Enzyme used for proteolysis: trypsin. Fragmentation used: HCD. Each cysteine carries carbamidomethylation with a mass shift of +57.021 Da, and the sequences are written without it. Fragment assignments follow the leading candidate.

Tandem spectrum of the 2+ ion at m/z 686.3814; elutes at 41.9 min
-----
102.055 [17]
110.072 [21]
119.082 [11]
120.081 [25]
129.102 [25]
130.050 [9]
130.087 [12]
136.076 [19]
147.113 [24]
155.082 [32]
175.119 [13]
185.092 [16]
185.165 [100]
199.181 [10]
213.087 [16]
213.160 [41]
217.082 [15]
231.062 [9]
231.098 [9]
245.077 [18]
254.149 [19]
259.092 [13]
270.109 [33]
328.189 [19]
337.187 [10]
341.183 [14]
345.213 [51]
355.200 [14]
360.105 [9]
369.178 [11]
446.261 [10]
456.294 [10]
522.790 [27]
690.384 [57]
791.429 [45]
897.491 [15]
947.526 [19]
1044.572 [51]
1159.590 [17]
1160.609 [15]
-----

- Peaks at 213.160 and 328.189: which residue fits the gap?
  Here the gap is 115.029, a match for aspartate (D) with its residue mass of 115.027.

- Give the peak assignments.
  m/z 147.113: y1 +K
m/z 345.213: y3 +PT
m/z 446.261: y4 +T
m/z 690.384: y6 +PF
m/z 791.429: y7 +T
m/z 947.526: y9 +GV
m/z 1044.572: y10 +P
m/z 522.790: y10++
m/z 1159.590: y11 +D
m/z 213.160: b2 +LV
m/z 328.189: b3 +D
m/z 129.102: y1-H2O
m/z 130.087: y1-NH3
m/z 185.165: a2
m/z 155.082: int. PG
m/z 185.092: int. DP-CO
m/z 213.087: int. DP
m/z 254.149: int. PGV
m/z 270.109: int. DPG
m/z 355.200: int. PGVT
m/z 369.178: int. VDPG
m/z 120.081: immonium F

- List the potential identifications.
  {"LVDPGVTPFTPTK": "99%"}

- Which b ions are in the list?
  b2 and b3.